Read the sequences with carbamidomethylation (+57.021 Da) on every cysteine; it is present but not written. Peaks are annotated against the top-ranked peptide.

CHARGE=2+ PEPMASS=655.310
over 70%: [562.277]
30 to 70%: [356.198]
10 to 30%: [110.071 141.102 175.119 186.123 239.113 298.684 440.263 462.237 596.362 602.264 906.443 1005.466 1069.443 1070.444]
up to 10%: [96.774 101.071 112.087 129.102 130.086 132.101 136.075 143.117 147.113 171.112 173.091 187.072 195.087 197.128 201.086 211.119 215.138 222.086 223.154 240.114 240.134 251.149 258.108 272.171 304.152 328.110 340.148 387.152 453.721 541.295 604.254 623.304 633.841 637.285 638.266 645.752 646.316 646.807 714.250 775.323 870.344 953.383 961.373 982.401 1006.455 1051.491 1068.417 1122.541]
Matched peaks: {"y1 +R": 175.119, "y2 +P": 272.171, "y4 +PA": 440.263, "y5 +R": 596.362, "y6++ +D": 356.198, "y8++ +PD": 462.237, "y10++ +AE": 562.277, "b2 +AD": 187.072, "b3 +A": 258.108, "b4 +E": 387.152, "b7 +PDD": 714.250, "y8-NH3": 906.443, "y8-NH3++": 453.721, "internal AE-CO": 173.091, "internal AE": 201.086, "immonium R-NH3": 112.087}
Matches:
1. ADAEPDDRPAPR | confident, 99%
Modifications: none | Chemical formula: C53H84N18O21 | Theoretical neutral mass: 1308.6058 Da | Intensity explained: 44% | Residues the ladder does not order: A1-D2, P5-D6, P9-A10

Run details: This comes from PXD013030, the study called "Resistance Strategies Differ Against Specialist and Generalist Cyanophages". Sample details: organism: Synechococcus; treatment: cyanophage infection. Digestion: trypsin. Instrument: Q Exactive, HCD.